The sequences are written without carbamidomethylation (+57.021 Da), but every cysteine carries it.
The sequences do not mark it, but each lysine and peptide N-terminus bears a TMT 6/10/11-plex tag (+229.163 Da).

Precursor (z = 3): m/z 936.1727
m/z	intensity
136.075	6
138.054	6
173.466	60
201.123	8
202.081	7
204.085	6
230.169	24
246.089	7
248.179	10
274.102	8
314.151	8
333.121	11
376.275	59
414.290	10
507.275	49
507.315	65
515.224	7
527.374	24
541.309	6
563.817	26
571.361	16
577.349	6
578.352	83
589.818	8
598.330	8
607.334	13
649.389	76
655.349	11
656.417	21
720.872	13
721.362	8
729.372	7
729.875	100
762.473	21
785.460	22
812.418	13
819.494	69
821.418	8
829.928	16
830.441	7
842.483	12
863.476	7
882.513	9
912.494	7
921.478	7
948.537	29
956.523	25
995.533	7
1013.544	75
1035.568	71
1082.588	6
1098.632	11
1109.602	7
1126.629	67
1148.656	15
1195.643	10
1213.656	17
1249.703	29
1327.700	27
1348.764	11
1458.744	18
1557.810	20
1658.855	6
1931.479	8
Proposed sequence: LAIEEGNGISNMVTISEGLAAMK
Reliability: 0.99
Next best: none
PTMs: only the fixed ones | Monoisotopic mass: 2805.5022 Da | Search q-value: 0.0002 | Protein match: Sterol 24-C-methyltransferase (CTHT_0006340, G0RYD9) | Position in protein: 255-277 | Organism: Chaetomium thermophilum
Explained peaks: 578.352 is y3, 649.389 is y4, 1013.544 is b8, 1035.568 is y8, 819.494 is y6, 1126.629 is b9, 507.315 is y2, 376.275 is y1, 1249.703 is y10, 948.537 is y7, 1327.700 is b11, 956.523 is b7, 230.169 is whole tag, 527.374 is b3, 785.460 is b5, 762.473 is y5, 656.417 is b4, 1557.810 is b13, 1458.744 is b12, 1213.656 is b10, 1148.656 is y9, 842.483 is b6, 333.121 is int(SNM), 1098.632 is a9, 1348.764 is y11, 414.290 is b2, 1195.643 is b10-H2O, 201.123 is int(IS), 274.102 is int(SEG), 202.081 is int(SN), 995.533 is b8-H2O, 246.089 is int(NM), 1109.602 is b9-NH3, 1658.855 is b14

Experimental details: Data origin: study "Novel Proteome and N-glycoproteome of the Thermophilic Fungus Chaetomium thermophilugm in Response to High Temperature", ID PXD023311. Sample from Thermochaetoides thermophila. Conditions of this sample: strain: CGMCC 3.17990; material: mycelium; medium: CCM medium; time: 3 days growth; temperature: 30, 50 and 55 °C mixed in one TMT set; fraction: 9. Cleaved with trypsin. The peptide ions were fragmented by HCD; the mass spectrometer was Q Exactive Plus.